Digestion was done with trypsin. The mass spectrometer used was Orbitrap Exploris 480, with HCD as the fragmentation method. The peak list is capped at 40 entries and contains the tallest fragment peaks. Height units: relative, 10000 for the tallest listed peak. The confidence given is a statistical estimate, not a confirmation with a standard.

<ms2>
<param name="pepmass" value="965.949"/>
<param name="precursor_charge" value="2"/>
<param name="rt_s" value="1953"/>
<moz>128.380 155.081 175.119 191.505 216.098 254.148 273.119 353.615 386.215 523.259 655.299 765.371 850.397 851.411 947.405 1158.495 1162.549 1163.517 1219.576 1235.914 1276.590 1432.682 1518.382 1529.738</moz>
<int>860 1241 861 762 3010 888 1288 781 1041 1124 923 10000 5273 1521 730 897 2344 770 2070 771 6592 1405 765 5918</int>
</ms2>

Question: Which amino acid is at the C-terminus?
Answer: Arginine, i.e. R.

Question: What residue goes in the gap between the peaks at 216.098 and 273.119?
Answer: The gap is 57.021, which matches glycine (G), residue mass 57.021.

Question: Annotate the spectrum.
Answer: 175.119 = y1, 523.259 = y4, 850.397 = y7, 1162.549 = y10, 1219.576 = y11, 1276.590 = y12, 1432.682 = y14, 1529.738 = y15, 765.371 = y15²⁺, 216.098 = b2, 273.119 = b3, 655.299 = b7, 155.081 = internal PG, 254.148 = internal PGV

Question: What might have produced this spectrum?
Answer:
* SQGEPGVGGPTNPTESFNR (almost certain, 99%)

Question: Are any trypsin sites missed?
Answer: No missed sites.

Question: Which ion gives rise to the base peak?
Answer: The peak at m/z 765.371 comes from y15²⁺, that is, the last 15 residues (PGVGGPTNPTESFNR), charge 2+.

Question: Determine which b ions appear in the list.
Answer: b2, b3 and b7.